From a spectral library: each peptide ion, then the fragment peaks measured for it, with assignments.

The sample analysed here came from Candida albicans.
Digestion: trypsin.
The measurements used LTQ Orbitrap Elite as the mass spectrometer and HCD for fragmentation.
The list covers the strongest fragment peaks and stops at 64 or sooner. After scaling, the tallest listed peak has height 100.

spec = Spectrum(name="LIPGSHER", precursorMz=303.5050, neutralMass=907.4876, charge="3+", mz_array=[101.108, 102.056, 102.092, 110.072, 112.088, 115.087, 116.072, 119.050, 120.082, 122.072, 126.056, 127.087, 129.103, 130.087, 132.081, 136.077, 147.114, 148.076, 154.062, 155.083, 157.109, 158.094, 172.073, 175.120, 181.097, 182.130, 183.114, 189.088, 199.182, 200.141, 216.135, 217.083, 221.115, 225.099, 226.119, 227.104, 233.130, 234.147, 235.147, 244.167, 245.114, 252.101, 264.631, 269.126, 274.188, 282.121, 285.136, 286.105, 286.153, 287.135, 293.143, 294.183, 310.178, 313.132, 329.196, 335.195, 341.669, 387.273, 441.225, 492.223, 508.278, 528.255, 568.255, 585.278], intensity_array=[3, 7, 4, 17, 7, 6, 16, 6, 48, 3, 4, 5, 56, 25, 4, 38, 33, 8, 7, 7, 4, 12, 5, 100, 3, 6, 9, 10, 20, 3, 4, 3, 4, 3, 5, 7, 3, 14, 3, 5, 5, 4, 3, 16, 3, 3, 3, 7, 19, 23, 3, 4, 7, 6, 5, 4, 10, 12, 4, 6, 4, 7, 5, 34], assignment=["", "Imm-E", "", "Imm-H", "Imm-R-NH3", "", "", "", "", "", "", "", "", "", "", "", "", "", "", "", "y1-H2O", "y1-NH3", "", "y1", "", "", "", "", "a2", "", "", "", "y3++", "", "", "", "", "", "", "", "", "", "y4++", "", "", "int. GSH", "", "", "y2-H2O", "y2-NH3", "y5++", "", "", "", "", "", "y6++", "", "y3", "", "", "y4", "y5-NH3", "y5"])
Confidence: 99%

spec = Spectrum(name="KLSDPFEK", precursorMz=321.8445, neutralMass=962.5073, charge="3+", mz_array=[101.108, 102.056, 110.072, 115.087, 116.072, 120.082, 129.067, 129.103, 130.087, 136.076, 143.119, 147.114, 153.103, 158.093, 166.062, 171.114, 175.120, 177.103, 190.098, 197.130, 197.166, 199.182, 205.098, 209.105, 215.140, 217.134, 222.113, 224.177, 225.160, 240.135, 242.187, 245.131, 249.124, 251.152, 257.633, 258.147, 260.198, 260.643, 262.139, 269.108, 276.156, 279.135, 288.204, 294.184, 305.162, 306.161, 311.210, 329.220, 359.678, 366.161, 380.233, 381.218, 398.243, 399.237, 401.290, 416.262, 417.248, 423.226, 443.221, 444.249, 514.258, 520.280, 529.349, 530.336], intensity_array=[6, 7, 49, 4, 5, 100, 12, 62, 25, 11, 9, 37, 5, 8, 4, 6, 40, 22, 4, 25, 7, 20, 6, 5, 8, 8, 10, 4, 4, 6, 8, 6, 9, 5, 6, 25, 5, 8, 4, 11, 11, 19, 14, 4, 5, 9, 5, 9, 4, 6, 4, 4, 6, 6, 6, 17, 15, 17, 10, 17, 17, 6, 16, 14], assignment=["a1", "Imm-E", "", "", "", "Imm-F", "", "y1-H2O", "y1-NH3", "", "", "y1", "", "", "", "", "", "", "", "", "", "", "", "", "", "", "", "b2-H2O", "b2-NH3", "", "b2", "", "", "", "", "y2-H2O", "", "y4++", "", "", "y2", "", "", "", "", "", "b3-H2O", "b3", "", "", "", "", "", "", "", "", "", "y3", "", "b4", "", "y4", "", ""])
Confidence: 99%